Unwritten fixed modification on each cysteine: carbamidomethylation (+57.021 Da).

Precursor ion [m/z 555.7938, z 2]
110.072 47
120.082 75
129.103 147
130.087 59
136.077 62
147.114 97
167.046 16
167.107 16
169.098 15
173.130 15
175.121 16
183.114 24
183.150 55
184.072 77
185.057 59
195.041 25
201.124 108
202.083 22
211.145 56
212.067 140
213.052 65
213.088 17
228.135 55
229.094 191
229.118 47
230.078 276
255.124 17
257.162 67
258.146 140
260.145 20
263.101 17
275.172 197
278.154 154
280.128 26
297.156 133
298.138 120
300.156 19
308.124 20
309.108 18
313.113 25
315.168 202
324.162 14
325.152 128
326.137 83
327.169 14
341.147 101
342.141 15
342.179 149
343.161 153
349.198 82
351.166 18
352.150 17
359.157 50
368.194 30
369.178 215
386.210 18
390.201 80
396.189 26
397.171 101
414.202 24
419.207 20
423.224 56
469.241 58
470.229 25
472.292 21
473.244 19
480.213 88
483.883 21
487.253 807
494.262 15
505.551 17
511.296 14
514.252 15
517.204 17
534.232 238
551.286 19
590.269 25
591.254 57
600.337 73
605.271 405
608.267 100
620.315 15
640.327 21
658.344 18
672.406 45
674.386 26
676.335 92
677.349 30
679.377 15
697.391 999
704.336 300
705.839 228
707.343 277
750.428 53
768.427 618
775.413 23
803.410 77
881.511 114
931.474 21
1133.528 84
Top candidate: NN[+0.9840]LAPLPDQK
Certainty: 0.60
Lower-ranked matches: N[+0.9840]NLAPLPDQK (confidence 0.35)
These differ only in where the modification sits.
Source protein: Ankyrin repeat domain-containing protein 55 (ANKRD55, Q3KP44); Residues: 565-574; Taxon: Homo sapiens; Observed mass: 1109.573 Da
Fragment matches (best match):
mz,ion
147.11,y1
275.17,y2
390.20,y3
487.25,y4
600.34,y5
697.39,y6
349.20,y6^2+
768.43,y7
881.51,y8
230.08,b2
343.16,b3
414.20,b4
129.10,y1-H2O
130.09,y1-NH3
257.16,y2-H2O
258.15,y2-NH3
469.24,y4-H2O
470.23,y4-NH3
679.38,y6-H2O
212.07,b2-H2O
213.05,b2-NH3
325.15,b3-H2O
326.14,b3-NH3
396.19,b4-H2O
397.17,b4-NH3
202.08,a2
315.17,a3
169.10,int AP
183.15,int PL-CO
201.12,int N[+0.9840]L-CO
211.15,int PL
213.09,int PD
229.12,int N[+0.9840]L
300.16,int N[+0.9840]LA
341.15,int PDQ
423.22,int PLPD
551.29,int PLPDQ

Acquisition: The biological source of the sample is Homo sapiens. The peptides result from digestion with trypsin. The spectra were recorded with HCD fragmentation.